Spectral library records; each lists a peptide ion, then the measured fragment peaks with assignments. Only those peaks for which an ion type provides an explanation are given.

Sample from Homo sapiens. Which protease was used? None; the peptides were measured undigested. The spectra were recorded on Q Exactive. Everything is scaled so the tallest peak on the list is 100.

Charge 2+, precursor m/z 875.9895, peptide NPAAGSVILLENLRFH
120.081	8 = F immonium
195.077	11 = b2-NH3
212.103	44 = b2
226.119	11 = int(GSV-H2O)
244.132	7 = int(GSV)
266.114	12 = b3-NH3
283.141	27 = b3
337.152	18 = b4-NH3
354.177	22 = b4
394.167	7 = b5-NH3
411.199	8 = b5
459.251	8 = y3
480.219	12 = b6-H2O
498.233	10 = b6
579.292	21 = b7-H2O
597.309	9 = b7
686.375	12 = y5
710.388	11 = b8
815.410	27 = y6
928.497	66 = y7
1041.582	77 = y8
1154.668	94 = y9
1253.733	34 = y10
1340.771	33 = y11
1397.787	100 = y12
1468.821	58 = y13
1539.867	18 = y14
Conf.: 0.99

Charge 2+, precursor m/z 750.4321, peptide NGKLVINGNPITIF
120.080	6 = F immonium
166.086	4 = y1
183.149	9 = int(PI-CO)
187.144	16 = int(IT-CO)
211.144	5 = int(PI)
213.159	2 = int(LV)
215.139	18 = int(IT)
279.171	10 = y2
283.140	3 = b3-NH3
286.117	3 = int(NGN)
294.181	42 = int(PIT-H2O)
300.166	5 = b3
312.191	10 = int(PIT)
398.737	3 = b8^2+
413.251	9 = b4
447.247	2 = b9-NH3^2+
512.316	17 = b5
572.338	4 = y5-H2O
590.351	5 = y5
602.349	4 = b12-H2O^2+
602.841	5 = b12-NH3^2+
611.347	5 = b12^2+
625.402	21 = b6
739.446	8 = b7
796.464	4 = b8
892.494	4 = b9-H2O
893.486	19 = b9-NH3
910.511	100 = b9
1007.558	11 = b10
1120.648	8 = b11
1203.687	14 = b12-H2O
1221.705	5 = b12
Conf.: 0.99